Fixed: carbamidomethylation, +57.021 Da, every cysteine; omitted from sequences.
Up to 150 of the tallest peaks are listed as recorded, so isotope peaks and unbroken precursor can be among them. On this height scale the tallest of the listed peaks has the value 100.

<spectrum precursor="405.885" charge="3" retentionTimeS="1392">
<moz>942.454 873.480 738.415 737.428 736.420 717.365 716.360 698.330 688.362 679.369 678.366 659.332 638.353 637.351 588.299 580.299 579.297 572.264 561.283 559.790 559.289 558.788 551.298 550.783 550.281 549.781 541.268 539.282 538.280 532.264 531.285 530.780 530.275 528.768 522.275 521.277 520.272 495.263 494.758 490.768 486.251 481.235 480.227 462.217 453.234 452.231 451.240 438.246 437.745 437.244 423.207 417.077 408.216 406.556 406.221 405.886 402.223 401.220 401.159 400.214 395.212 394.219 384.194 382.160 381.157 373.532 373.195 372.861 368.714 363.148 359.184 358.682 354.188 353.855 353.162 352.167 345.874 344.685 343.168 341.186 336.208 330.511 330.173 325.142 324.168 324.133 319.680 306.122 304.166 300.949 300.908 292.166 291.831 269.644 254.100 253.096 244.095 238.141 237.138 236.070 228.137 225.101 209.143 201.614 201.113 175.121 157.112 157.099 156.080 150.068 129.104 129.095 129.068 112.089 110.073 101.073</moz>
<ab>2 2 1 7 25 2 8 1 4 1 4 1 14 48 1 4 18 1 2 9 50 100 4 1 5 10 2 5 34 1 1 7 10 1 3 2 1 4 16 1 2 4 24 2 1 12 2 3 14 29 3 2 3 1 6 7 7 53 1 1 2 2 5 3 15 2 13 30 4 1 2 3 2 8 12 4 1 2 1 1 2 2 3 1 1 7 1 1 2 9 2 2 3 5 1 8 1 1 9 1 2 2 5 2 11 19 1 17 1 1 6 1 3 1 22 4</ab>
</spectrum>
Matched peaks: 175.121 (y1); 304.166 (y2); 401.220 (y3); 201.113 (y3++); 538.280 (y4); 269.644 (y4++); 637.351 (y5); 736.420 (y6); 368.714 (y6++); 873.480 (y7); 437.244 (y7++); 494.758 (y8++); 330.173 (y8+++); 530.275 (y9++); 353.855 (y9+++); 558.788 (y10++); 372.861 (y10+++); 157.099 (b2); 228.137 (b3); 343.168 (b4); 480.227 (b5); 579.297 (b6); 678.366 (b7); 408.216 (b8++); 157.112 (y1-H2O); 384.194 (y3-NH3); 520.272 (y4-H2O); 521.277 (y9-H2O++); 549.781 (y10-H2O++); 462.217 (b5-H2O); 561.283 (b6-H2O); 129.104 (a2); 452.231 (a5); 551.298 (a6); 405.886 (p+++); 101.073 (GA-CO internal); 129.068 (GA internal); 209.143 (HV-CO internal); 225.101 (DH-CO internal); 237.138 (HV internal); 244.095 (GAD internal); 253.096 (DH internal); 324.133 (ADH internal); 336.208 (HVV internal); 352.167 (DHV internal); 381.157 (GADH internal); 423.207 (ADHV internal); 110.073 (H immonium); 112.089 (R-NH3 immonium); 201.614 (y3++ isotope); 238.141 (HV internal isotope); 254.100 (DH internal isotope); 330.511 (y8+++ isotope); 354.188 (y9+++ isotope); 373.195 (y10+++ isotope); 373.532 (y10+++ 2nd isotope); 382.160 (GADH internal isotope); 402.223 (y3 isotope); 406.221 (p+++ isotope); 406.556 (p+++ 2nd isotope); 437.745 (y7++ isotope); 438.246 (y7++ 2nd isotope); 453.234 (a5 isotope); 495.263 (y8++ isotope); 530.780 (y9++ isotope); 531.285 (y9++ 2nd isotope); 539.282 (y4 isotope); 550.281 (y10-H2O++ isotope); 550.783 (y10-H2O++ 2nd isotope); 559.289 (y10++ isotope); 559.790 (y10++ 2nd isotope); 580.299 (b6 isotope); 638.353 (y5 isotope); 679.369 (b7 isotope); 737.428 (y6 isotope)
Top candidate: VGADHVVHPER
Certainty: 99%
Modifications: none | Theoretical neutral mass: 1214.6156 Da | Share of listed intensity explained: 89% | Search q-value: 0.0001 | Species: Carnobacterium maltaromaticum | Precursor neutral mass: 1214.633 Da | Order taken from the database: none

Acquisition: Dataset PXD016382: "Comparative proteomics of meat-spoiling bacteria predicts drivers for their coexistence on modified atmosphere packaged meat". Experimental condition: material: bacterial cells; medium: meat simulation medium; time: exponential growth phase. Protein cleavage by trypsin. Peptides were fragmented with HCD and the spectra were recorded on Q Exactive HF-X.